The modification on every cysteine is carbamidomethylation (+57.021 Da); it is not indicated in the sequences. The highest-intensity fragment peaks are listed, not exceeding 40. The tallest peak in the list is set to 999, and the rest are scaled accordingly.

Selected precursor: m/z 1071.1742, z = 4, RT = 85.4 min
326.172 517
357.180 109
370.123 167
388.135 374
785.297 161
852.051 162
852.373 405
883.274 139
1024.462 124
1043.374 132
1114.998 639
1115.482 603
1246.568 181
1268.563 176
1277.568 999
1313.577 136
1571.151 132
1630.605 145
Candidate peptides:
#1 DQLS[Phospho]DDEEEEEEEAPVEPEEEKDDQYAGM[Oxidation]DEETKAK 0.60
#2 anything else 0.40
Identified fragments: 1024.462 is y9+ | 1114.998 is y19++ | 1277.568 is y22++ +PVE | 852.051 is y22+++ | 1571.151 is y27++ | 357.180 is b3+ +DQL | 883.274 is b7+ | 1268.563 is y22-H2O++ | 785.297 is b7-H3PO4+ | 1043.374 is b9-H3PO4+ | 1630.605 is b14-H3PO4+ | 326.172 is PVE internal | 388.135 is EEE internal

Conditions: Biological source: Caenorhabditis elegans. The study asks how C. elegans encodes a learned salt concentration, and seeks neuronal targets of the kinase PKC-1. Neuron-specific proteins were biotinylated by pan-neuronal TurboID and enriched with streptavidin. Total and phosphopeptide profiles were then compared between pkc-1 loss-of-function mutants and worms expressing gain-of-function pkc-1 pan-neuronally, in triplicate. Sample conditions: material: whole animals, neuronal proteins labelled by TurboID; genotype: pan-neuronal pkc-1(A160E) gain of function; pan-neuronal TurboID; time: young adult; extract: streptavidin-enriched proteins, phosphopeptides. Peptides were generated by digestion with trypsin. Recorded with HCD fragmentation (instrument: Q Exactive HF).